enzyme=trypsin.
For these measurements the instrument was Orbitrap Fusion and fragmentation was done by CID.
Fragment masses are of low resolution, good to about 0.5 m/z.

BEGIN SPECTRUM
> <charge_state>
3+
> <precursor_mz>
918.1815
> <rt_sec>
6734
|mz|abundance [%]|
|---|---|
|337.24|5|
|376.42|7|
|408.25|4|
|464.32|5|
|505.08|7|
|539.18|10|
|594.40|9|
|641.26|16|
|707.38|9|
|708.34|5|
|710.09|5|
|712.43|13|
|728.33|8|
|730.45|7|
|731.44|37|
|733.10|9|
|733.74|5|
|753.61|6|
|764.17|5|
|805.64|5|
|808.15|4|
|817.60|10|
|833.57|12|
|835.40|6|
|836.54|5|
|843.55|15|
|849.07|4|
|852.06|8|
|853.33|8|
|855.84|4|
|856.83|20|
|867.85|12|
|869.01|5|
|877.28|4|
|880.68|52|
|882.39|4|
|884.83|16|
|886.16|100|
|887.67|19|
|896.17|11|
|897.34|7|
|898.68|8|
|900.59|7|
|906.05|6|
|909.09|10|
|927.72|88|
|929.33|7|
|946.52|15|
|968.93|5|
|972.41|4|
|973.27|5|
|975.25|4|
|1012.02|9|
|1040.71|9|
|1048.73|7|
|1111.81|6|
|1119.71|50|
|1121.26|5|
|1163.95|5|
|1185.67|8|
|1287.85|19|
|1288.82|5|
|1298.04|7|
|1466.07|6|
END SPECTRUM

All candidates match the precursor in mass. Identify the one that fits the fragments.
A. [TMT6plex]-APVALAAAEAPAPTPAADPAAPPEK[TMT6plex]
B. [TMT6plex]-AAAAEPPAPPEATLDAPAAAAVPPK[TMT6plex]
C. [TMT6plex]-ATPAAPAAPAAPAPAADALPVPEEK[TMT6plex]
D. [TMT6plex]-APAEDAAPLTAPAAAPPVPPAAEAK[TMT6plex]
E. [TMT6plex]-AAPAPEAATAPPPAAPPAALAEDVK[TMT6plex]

Result: C, [TMT6plex]-ATPAAPAAPAAPAPAADALPVPEEK[TMT6plex]. The b and y ion matches total 2 for A, 4 for B, 18 for C, 6 for D and 2 for E.

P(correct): 99%
Matched peaks: 927.72: y6 | 880.68: b8 | 1119.71: b11 | 731.44: y4 | 856.83: b18²⁺ | 1287.85: b13 | 641.26: b5 | 817.60: y14²⁺ | 1040.71: y7 | 1012.02: b21²⁺ | 853.33: y15²⁺ | 1048.73: b10 | 376.42: y1 | 1466.07: y12 | 1111.81: y8 | 1288.82: b13 isotope | 764.17: b16²⁺ | 464.32: y6²⁺ | 733.74: y12²⁺